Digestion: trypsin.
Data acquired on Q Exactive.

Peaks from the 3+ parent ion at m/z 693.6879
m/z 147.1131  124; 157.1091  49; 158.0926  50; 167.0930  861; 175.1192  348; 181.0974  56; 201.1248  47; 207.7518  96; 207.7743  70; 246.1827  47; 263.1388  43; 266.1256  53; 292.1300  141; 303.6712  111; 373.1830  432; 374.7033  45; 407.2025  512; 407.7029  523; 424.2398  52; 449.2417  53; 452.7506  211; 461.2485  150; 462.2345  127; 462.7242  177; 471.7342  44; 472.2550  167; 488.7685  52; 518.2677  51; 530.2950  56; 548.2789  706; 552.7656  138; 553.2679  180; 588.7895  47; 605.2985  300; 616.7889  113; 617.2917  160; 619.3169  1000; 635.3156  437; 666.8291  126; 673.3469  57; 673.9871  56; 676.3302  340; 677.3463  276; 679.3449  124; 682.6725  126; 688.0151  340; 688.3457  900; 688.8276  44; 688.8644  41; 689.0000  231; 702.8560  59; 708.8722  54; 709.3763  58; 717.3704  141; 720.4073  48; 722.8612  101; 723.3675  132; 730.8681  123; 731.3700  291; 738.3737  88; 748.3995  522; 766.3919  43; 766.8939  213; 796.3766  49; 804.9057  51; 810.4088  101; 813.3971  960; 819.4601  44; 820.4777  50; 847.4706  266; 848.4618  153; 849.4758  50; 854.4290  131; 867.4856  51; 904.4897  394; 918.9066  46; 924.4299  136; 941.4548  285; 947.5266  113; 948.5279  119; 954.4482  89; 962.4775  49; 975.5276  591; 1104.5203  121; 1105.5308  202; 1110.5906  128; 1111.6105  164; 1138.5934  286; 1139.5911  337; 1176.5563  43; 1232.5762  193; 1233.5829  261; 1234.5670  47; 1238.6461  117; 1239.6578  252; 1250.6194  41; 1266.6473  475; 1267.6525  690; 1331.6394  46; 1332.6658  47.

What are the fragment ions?
- 175.1192: y_1 +R
- 461.2485: y_4 +GTQ
- 548.2789: y_5 +S
- 619.3169: y_6 +A
- 813.3971: y_7 +H[Carbamidomethyl]
- 407.2025: y_7++
- 941.4548: y_8 +Q
- 1104.5203: y_9 +Y
- 552.7656: y_9++
- 1331.6394: y_12 +IGG
- 373.1830: b_3 +RTD
- 472.2550: b_4 +V
- 635.3156: b_5 +Y
- 748.3995: b_6 +L
- 374.7033: b_6++
- 975.5276: b_9 +IGG
- 1138.5934: b_10 +Y
- 1266.6473: b_11 +Q
- 730.8681: b_12++ +H[Carbamidomethyl]
- 766.3919: b_13++ +A
- 157.1091: y_1-H2O
- 158.0926: y_1-NH3
- 796.3766: y_7-NH3
- 924.4299: y_8-NH3
- 731.3700: b_6-NH3
- 720.4073: a_6
- 947.5266: a_9
- 1110.5906: a_10
- 1238.6461: a_11
- 688.0151: parent-NH3+++
- 263.1388: int(VY)
- 266.1256: int(H[Carbamidomethyl]A)
- 292.1300: int(YQ)
- 407.7029: y_7++ iso1
- 553.2679: y_9++ iso1
- 948.5279: a_9 iso1
- 1139.5911: b_10 iso1
- 1267.6525: b_11 iso1

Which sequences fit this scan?
RTDVYLIGGYQH[Carbamidomethyl]ASGTQR (confidence 0.90)

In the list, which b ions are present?
b3, b4, b5, b6, b9, b10, b11, b12 and b13.